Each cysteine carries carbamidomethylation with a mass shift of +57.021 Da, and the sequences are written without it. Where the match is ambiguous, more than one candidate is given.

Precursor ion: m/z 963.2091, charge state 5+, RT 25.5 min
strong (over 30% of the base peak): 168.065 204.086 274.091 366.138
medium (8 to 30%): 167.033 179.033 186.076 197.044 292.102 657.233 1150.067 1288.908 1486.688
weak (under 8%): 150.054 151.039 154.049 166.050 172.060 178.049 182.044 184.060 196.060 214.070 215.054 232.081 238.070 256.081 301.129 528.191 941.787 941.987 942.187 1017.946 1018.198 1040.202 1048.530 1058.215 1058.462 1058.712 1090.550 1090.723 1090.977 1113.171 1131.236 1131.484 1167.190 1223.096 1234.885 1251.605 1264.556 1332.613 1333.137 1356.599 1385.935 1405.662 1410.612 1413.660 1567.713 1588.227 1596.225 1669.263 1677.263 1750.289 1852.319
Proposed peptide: no peptide assigned
Measured neutral mass: 4811.009 Da

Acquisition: Enzyme used for proteolysis: trypsin. Fragmentation mode: HCD.